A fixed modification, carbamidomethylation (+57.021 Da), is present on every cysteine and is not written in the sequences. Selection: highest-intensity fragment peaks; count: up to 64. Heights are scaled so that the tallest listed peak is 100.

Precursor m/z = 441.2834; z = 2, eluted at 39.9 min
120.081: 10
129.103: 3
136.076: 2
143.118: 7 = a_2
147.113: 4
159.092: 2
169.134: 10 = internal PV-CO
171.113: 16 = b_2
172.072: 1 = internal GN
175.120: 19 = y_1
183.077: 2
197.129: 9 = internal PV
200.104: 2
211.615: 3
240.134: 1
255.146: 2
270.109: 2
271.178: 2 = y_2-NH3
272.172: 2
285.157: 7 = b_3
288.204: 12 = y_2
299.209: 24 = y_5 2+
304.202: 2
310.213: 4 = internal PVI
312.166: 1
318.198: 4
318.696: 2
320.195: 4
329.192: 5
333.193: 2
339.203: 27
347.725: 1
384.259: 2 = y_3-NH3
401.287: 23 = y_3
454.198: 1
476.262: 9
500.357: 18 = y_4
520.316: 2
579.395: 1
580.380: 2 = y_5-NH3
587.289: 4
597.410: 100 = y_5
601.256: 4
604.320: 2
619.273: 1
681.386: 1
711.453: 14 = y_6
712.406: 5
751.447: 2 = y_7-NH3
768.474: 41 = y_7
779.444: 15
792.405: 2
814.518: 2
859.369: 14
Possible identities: {"LGNPVILR": "very strong, 99%"}
PTMs: none
Monoisotopic mass: 880.5494 Da
Share of listed intensity explained: 68%
Bond coverage: 7 of 7
Protein's organism: Brucella abortus
Observed mass: 880.552 Da
Residues whose order the peaks leave open: none

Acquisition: Sample origin: Brucella abortus. Conditions of this sample: strain: 104-M; material: cells. Protease: trypsin. These spectra were measured on Q Exactive.